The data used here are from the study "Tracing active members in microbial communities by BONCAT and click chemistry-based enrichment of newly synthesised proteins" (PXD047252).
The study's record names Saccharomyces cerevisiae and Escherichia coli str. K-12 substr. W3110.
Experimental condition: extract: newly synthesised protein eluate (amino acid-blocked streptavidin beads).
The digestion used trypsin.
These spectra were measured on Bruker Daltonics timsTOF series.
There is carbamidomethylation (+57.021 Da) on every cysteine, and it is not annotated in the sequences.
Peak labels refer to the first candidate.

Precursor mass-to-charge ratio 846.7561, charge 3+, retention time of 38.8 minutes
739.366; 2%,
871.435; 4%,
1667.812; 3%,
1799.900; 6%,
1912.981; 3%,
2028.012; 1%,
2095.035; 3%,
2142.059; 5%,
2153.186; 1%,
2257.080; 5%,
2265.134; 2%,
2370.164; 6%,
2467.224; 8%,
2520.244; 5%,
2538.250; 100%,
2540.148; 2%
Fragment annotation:
871.435: y7
1799.900: y16
1912.981: y17 +I
2028.012: y18 +D
2142.059: y19 +N
2257.080: y20 +D
2370.164: y21 +L
2467.224: y22 +P
739.366: b7
1667.812: b16
2538.250: prec
Top hit: APLDNDIGVSEATRIDPNAWVER (0.90)
PTMs: none
Molecular formula: C109H172N32O38
Precursor error: -1.8 ppm
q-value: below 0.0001
Protein: Beta-galactosidase (lacZ, Q8X685)
Position in protein: 788-810
Species: Escherichia coli
Order not fixed by the main ion series: G8-D16, P17-R23